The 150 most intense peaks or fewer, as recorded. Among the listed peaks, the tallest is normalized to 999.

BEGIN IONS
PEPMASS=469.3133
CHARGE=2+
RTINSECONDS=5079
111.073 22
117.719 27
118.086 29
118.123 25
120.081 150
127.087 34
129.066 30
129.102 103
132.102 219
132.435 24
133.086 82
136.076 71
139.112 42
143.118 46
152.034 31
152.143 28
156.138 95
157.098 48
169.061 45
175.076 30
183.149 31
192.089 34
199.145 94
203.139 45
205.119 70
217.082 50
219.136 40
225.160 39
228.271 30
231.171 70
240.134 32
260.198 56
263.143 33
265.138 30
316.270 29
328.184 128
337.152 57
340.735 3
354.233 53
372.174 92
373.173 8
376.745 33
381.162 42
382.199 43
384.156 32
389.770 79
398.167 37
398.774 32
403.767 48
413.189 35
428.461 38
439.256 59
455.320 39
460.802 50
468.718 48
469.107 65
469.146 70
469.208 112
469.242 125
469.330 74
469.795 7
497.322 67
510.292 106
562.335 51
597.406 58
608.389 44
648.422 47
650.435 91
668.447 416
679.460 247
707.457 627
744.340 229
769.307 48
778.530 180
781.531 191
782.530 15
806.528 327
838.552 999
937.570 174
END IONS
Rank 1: VGLARPLVL, very high, 99%
Elemental formula: C44H80N12O10
Theoretical neutral mass: 936.6120 Da
Precursor error: +0.0 ppm
Matched intensity: 52%
Bonds covered: 7 of 8
Protein: Keratinocyte-associated transmembrane protein 2 (KCT2, Q8NC54)
Residues: 27-35
Organism: Homo sapiens
Precursor neutral mass: 936.612 Da
Order not shown by the fragments: P6-L7
Annotated peaks:
m/z 838.552: y8
m/z 707.457: b7
m/z 668.447: y6
m/z 806.528: b8
m/z 679.460: a7
m/z 132.102: y1
m/z 781.531: y7
m/z 778.530: a8
m/z 129.102: a2
m/z 231.171: y2
m/z 497.322: b5
m/z 597.406: y5
m/z 354.233: b7^2
m/z 460.802: parent-17^2
m/z 157.098: b2
m/z 403.767: b8^2
m/z 782.530: y7 iso1

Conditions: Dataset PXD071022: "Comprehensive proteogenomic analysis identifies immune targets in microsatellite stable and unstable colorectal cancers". The sample was prepared from Homo sapiens. Enzyme field: none; sample not digested. Acquisition instrument: Orbitrap Ascend.